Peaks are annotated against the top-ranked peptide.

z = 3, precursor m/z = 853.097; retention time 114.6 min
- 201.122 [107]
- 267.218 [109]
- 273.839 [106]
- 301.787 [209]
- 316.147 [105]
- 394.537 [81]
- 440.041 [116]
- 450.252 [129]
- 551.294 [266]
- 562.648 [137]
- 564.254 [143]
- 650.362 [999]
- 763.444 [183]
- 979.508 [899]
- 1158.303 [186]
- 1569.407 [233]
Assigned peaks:
y5+ 650.362
y8+ 979.508
y4+ 551.294
y6+ 763.444
y3+ 450.252
b2+ 201.122
b3+ 316.147
What it could be:
1. SLDFTSLVSNLDNTASEIVTFQR: 0.90
Elemental formula: C111H177N29O40
Bonds covered: 7 of 22
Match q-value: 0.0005
Taxon: Sordaria macrospora
Order not shown by the fragments: S1-L2, F4-A15, S16-E17, F21-R23

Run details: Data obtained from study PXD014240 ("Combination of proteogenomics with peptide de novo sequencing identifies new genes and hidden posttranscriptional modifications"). Source organism: Sordaria macrospora. Mycelium ground in liquid nitrogen, buffer extraction, ethanol precipitation, trypsin or GluC digestion; fractionated peptides on Ultimate 3000 nanoLC with Q Exactive HF, or unfractionated on Orbitrap Fusion Lumos for label-free quantification and PRM; PEAKS searches. Sample details: strain: R19027 (wild type); genotype: wild type; genome: PRJNA391581; material: mycelium; time: 7 days; medium: BMM liquid medium; method: trypsin digestion, pH 8. The proteins were cleaved with trypsin.